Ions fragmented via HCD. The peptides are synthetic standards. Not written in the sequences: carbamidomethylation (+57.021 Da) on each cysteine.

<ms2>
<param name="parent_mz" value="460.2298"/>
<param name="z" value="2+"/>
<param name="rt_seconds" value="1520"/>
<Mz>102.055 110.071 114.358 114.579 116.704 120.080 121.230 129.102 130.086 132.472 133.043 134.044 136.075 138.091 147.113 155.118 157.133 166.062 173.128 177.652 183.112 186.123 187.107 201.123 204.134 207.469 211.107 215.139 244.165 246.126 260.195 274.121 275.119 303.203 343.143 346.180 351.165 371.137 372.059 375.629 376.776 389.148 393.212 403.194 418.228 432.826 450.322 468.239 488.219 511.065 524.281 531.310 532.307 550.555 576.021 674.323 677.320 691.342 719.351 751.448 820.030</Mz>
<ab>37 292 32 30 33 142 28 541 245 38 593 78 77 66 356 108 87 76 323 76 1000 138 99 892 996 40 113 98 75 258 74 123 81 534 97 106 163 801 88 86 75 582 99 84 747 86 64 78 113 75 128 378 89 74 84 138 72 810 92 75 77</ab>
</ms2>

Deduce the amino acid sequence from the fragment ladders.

Precursor: m/z 460.2298; charge: 2+; neutral mass: 918.445 Da.

Stepping through the y ions from the C-terminus, beginning from water plus a proton (19.018):
y1 147.113: +128.095 = K
y2 204.134: +57.021 = G
y3 303.203: +99.069 = V
y4 418.228: +115.025 = D
y5 531.310: +113.082 = L/I
y6 691.342: +160.032 = C(+57.02)
What is left from the last y ion to MH+: 228.11 = a gap that may be D + L/I, or E + V, or M + P (this step gives no order)

Partial sequence: [gap 228.11]CLDVGK. I and L are not distinguished.

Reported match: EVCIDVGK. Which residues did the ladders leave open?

228.11 = EV (calculated 228.111)
Whole peptide: calculated 918.448 Da, measured 918.445.

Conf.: 99%
Fragment ions: 102.06 -> a1, 129.10 -> y1-H2O, 130.09 -> y1-NH3, 133.04 -> immonium C(cam), 134.04 -> immonium C(cam) isotope, 147.11 -> y1, 186.12 -> y2-H2O, 187.11 -> y2-NH3, 201.12 -> a2, 204.13 -> y2, 211.11 -> b2-H2O, 246.13 -> int(CI-CO), 274.12 -> int(CI), 303.20 -> y3, 346.18 -> y6++, 371.14 -> b3-H2O, 389.15 -> b3, 418.23 -> y4, 488.22 -> int(VCID), 531.31 -> y5, 674.32 -> y6-NH3, 691.34 -> y6